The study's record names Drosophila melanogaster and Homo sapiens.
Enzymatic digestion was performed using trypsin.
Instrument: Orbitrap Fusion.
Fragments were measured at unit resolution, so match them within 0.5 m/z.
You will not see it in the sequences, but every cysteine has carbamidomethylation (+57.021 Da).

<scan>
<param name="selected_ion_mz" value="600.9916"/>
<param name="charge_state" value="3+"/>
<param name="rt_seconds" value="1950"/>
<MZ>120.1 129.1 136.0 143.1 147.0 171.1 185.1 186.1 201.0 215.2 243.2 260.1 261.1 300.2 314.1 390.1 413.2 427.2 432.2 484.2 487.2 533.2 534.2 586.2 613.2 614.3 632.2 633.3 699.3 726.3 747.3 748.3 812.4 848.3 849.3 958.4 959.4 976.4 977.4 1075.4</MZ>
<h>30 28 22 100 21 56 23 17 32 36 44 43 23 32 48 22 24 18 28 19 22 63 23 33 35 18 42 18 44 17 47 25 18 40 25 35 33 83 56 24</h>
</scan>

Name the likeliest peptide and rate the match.
1) GLELAEIVGATDVTGDIK (0.99)

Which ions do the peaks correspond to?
{"y1-H2O": 129.1, "a2": 143.1, "y1": 147.0, "b2": 171.1, "y2": 260.1, "b3": 300.2, "b4": 413.2, "y4": 432.2, "b5": 484.2, "y5": 533.2, "y5 isotope": 534.2, "b6": 613.2, "b6 isotope": 614.3, "y6": 632.2, "y6 isotope": 633.3, "b7": 726.3, "y7": 747.3, "y7 isotope": 748.3, "y8": 848.3, "y8 isotope": 849.3, "y10": 976.4, "y10 isotope": 977.4, "y11": 1075.4}